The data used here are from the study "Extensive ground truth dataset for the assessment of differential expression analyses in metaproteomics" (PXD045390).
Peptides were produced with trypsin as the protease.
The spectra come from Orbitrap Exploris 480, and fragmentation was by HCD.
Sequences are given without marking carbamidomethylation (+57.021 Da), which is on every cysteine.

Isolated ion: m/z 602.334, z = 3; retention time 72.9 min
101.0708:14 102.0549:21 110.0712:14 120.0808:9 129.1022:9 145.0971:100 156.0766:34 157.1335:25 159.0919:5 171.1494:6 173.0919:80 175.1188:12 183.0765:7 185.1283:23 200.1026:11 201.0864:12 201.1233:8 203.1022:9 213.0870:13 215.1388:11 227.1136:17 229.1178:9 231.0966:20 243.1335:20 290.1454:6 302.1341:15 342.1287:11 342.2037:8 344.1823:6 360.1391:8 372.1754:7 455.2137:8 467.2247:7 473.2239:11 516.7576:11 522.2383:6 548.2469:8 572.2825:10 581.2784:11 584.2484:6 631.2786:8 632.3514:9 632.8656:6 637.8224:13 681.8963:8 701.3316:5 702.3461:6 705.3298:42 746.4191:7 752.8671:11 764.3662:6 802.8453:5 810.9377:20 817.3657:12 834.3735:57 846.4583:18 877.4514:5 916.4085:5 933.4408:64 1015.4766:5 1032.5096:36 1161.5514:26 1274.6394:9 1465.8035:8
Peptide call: IAEEVNASTRPVVLVAH (0.90)
Modified residues: none
Explained intensity: 18%
Observed mass: 1803.980 Da
Stretches of unproven order: V5-V15
Explained peaks: 156.0766: y1, 227.1136: y2, 681.8963: y13^2, 746.4191: y14^2, 810.9377: y15^2, 846.4583: y16^2, 185.1283: b2, 157.1335: a2, 102.0549: immonium E, 110.0712: immonium H